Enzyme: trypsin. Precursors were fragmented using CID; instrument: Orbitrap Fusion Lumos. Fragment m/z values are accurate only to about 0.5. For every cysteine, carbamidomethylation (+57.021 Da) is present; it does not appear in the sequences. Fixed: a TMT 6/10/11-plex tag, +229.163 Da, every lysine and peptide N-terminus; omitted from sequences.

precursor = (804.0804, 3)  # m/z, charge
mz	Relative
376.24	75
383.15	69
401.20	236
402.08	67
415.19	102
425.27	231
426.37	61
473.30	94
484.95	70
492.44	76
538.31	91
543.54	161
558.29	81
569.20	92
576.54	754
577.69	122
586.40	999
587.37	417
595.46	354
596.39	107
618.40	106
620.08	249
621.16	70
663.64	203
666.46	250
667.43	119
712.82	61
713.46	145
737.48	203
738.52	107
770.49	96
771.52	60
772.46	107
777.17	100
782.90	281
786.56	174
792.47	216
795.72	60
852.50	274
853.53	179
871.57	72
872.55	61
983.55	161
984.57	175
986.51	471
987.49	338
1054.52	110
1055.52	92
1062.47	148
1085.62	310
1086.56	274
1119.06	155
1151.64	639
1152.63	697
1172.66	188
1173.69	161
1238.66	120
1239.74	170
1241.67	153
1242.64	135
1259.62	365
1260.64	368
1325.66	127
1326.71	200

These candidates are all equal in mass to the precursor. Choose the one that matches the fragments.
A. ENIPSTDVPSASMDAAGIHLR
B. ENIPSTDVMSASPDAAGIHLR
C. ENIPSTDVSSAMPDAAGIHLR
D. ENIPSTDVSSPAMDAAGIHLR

Option D: ENIPSTDVSSPAMDAAGIHLR. Matched b and y fragment ions: 20 for A, 18 for B, 24 for C and 26 for D.

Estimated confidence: 0.99
Ion assignments:
mz,ion
425.27,y3
426.37,y3 iso1
473.30,b2
492.44,y9^2
538.31,y4
558.29,a3
576.54,y11^2
586.40,b3
587.37,b3 iso1
595.46,y5
596.39,y5 iso1
620.08,y12^2
663.64,y13^2
666.46,y6
667.43,y6 iso1
712.82,y14^2
737.48,y7
738.52,y7 iso1
770.49,b5 or y15^2
852.50,y8
871.57,b6
983.55,y9
984.57,b18-18^2
986.51,b7
987.49,b7 iso1
1054.52,y10
1055.52,y10 iso1
1085.62,b8
1119.06,b20^2
1151.64,y11
1172.66,b9
1173.69,b9 iso1
1238.66,y12
1241.67,b10-18
1242.64,b10-18 iso1
1259.62,b10
1325.66,y13